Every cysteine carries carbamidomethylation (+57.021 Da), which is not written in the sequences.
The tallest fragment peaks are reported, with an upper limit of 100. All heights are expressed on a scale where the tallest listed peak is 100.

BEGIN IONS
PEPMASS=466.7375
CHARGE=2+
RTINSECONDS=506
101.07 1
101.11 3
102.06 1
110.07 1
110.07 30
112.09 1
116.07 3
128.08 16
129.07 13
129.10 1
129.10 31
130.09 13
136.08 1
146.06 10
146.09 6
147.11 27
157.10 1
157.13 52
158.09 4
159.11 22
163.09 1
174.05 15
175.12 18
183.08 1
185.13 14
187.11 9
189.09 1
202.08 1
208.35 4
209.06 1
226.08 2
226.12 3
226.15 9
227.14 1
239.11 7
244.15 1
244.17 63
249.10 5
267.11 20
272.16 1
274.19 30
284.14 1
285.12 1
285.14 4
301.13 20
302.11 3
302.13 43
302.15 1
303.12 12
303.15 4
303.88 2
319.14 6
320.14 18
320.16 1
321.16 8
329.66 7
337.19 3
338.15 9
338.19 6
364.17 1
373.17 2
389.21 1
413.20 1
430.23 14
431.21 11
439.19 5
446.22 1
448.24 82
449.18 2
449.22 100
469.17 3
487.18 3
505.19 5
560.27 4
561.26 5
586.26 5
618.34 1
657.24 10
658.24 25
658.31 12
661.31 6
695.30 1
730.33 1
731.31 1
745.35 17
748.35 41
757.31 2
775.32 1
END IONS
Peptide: ALSTNSDPK - confident, 99%
PTMs: none | Chemical formula: C38H65N11O16 | Monoisotopic mass: 931.4611 Da | Mass error: -0.7 ppm | Bonds covered: 6 of 8 | Precursor neutral mass: 931.460 Da | Residues the ladder does not order: A1-L2, S6-D7
Annotated peaks:
m/z 147.11: y1
m/z 244.17: y2
m/z 446.22: y4
m/z 560.27: y5
m/z 661.31: y6
m/z 748.35: y7
m/z 185.13: b2
m/z 272.16: b3
m/z 129.10: y1-H2O
m/z 130.09: y1-NH3
m/z 226.15: y2-H2O
m/z 227.14: y2-NH3
m/z 730.33: y7-H2O
m/z 731.31: y7-NH3
m/z 157.13: a2
m/z 101.11: imm(K)

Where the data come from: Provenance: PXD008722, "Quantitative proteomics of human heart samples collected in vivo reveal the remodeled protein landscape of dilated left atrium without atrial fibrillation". The analysed material came from Homo sapiens. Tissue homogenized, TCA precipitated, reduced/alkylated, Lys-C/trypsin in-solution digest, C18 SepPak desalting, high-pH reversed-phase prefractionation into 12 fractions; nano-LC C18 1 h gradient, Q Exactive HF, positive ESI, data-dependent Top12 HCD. Sample conditions: material: right atrium biopsy; clinical group: mitral valve regurgitation; fraction: 3. The enzyme used for digestion was trypsin. Fragmentation | HCD.